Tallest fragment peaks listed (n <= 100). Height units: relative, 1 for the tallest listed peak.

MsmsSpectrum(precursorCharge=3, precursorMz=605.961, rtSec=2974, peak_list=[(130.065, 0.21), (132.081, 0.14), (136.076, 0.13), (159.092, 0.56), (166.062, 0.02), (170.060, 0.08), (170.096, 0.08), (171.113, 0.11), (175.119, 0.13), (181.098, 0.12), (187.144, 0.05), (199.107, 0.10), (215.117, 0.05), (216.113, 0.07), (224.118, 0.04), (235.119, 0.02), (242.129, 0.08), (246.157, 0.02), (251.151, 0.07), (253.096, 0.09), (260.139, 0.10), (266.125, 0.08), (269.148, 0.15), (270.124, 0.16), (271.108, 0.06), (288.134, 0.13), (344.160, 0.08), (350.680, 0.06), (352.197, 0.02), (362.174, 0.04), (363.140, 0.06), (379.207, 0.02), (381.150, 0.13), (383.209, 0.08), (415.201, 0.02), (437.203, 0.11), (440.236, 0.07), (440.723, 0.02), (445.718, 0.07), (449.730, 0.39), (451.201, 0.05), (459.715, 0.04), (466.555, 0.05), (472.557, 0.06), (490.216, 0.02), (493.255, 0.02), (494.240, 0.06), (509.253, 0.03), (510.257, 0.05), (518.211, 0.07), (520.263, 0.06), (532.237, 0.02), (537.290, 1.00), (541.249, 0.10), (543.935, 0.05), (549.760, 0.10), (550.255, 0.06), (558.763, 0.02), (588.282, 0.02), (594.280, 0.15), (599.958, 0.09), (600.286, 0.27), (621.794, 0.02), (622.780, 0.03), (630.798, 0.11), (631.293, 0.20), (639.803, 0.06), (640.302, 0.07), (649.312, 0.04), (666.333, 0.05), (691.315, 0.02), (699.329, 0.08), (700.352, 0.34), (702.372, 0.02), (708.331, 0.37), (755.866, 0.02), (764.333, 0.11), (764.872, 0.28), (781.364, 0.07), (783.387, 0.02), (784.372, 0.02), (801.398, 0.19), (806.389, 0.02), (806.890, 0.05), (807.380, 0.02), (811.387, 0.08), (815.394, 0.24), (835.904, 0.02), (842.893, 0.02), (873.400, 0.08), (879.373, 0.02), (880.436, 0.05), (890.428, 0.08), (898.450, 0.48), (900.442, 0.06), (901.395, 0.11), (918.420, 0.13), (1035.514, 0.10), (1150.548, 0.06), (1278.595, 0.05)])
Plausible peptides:
  WTIHQDHPTYPGHAR 0.99
Share of listed intensity explained: 78%
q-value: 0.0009
Precursor neutral mass: 1814.861 Da
Residues the ladder does not order: G12-H13
Ion assignments: immonium Y at 136.08, immonium W at 159.09, internal-PT-CO at 171.11, y1 at 175.12, internal-PT-H2O at 181.10, internal-PT at 199.11, internal-HP at 235.12, y2 at 246.16, internal-IH at 251.15, a2 at 260.14, internal-HQ at 266.13, y5++ at 269.15, b2-H2O at 270.12, b2 at 288.13, internal-PTY-H2O at 344.16, y6++ at 350.68, internal-TIH at 352.20, internal-PTY at 362.17, internal-IHQ at 379.21, internal-HQD at 381.15, y4 at 440.24, y8-H2O++ at 440.72, y8++ at 449.73, b7-NH3++ at 451.20, b7++ at 459.72, y12+++ at 472.56, y9-H2O++ at 509.25, internal-HQDH at 518.21, b4-H2O at 520.26, y5 at 537.29, y14+++ at 543.94, b9-H2O++ at 549.76, b9-NH3++ at 550.26, b9++ at 558.76, prec-H2O+++ at 599.96, prec-NH3+++ at 600.29, y11-H2O++ at 630.80, b10-H2O++ at 631.29, y11++ at 639.80, b10++ at 640.30, b5-NH3 at 649.31, b5 at 666.33, y12-H2O++ at 699.33, y6 at 700.35, y12++ at 708.33, y13-H2O++ at 755.87, b6-NH3 at 764.33, y13++ at 764.87, b6 at 781.36, y7-H2O at 783.39, y7-NH3 at 784.37, y7 at 801.40, y14-H2O++ at 806.39, y14-NH3++ at 806.89, y14++ at 815.39, y8-H2O at 880.44, a7 at 890.43, y8 at 898.45, b7-NH3 at 901.40, b7 at 918.42, y9 at 1035.51, y10 at 1150.55, y11 at 1278.60

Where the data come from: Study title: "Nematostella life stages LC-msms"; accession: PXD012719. This one is from Nematostella vectensis. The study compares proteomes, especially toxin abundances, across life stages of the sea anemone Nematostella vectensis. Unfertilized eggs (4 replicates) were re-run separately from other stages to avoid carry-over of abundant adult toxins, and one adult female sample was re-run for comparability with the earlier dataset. Digestion protease: trypsin. The mass spectrometer used was Q Exactive, with HCD as the fragmentation method.